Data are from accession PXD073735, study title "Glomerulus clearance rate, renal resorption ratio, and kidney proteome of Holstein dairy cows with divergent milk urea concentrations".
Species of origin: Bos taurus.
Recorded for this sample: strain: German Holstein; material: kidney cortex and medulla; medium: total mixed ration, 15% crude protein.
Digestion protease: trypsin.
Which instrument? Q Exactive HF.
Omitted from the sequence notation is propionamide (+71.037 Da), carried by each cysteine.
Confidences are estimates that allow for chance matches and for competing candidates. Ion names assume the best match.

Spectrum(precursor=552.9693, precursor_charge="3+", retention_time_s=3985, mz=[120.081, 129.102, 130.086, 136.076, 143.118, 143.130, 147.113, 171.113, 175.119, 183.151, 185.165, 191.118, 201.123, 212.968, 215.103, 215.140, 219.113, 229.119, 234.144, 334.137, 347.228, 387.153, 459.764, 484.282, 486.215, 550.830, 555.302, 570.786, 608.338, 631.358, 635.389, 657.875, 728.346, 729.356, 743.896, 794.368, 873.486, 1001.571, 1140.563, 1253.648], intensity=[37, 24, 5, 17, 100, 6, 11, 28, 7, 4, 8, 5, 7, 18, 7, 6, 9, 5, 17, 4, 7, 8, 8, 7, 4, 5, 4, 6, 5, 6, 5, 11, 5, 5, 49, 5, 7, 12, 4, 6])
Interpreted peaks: 147.11 y1 +K | 234.14 y2 +S | 347.23 y3 +I | 484.28 y4 +H | 631.36 y5 +F | 873.49 y7 +EL | 1001.57 y8 +K | 550.83 y9++ +V | 608.34 y10++ +D | 657.88 y11++ +V | 743.90 y13++ +GD | 171.11 b2 +GL | 129.10 y1-H2O | 130.09 y1-NH3 | 143.12 a2 | 201.12 internal IS | 215.10 internal DV | 387.15 internal GDVD | 120.08 Imm-F
Best candidate: GLGDVDVKELFHISK
ID confidence: almost certain
Molecular formula: C75H121N19O23
Bond coverage: 11 of 14
Protein: Phosphoenolpyruvate carboxykinase, cytosolic [GTP] (PCK1, Q8HYZ4)
Protein's organism: Bos taurus
Precursor neutral mass: 1655.886 Da
Order taken from the database: G1-L2, G3-D4, E9-L10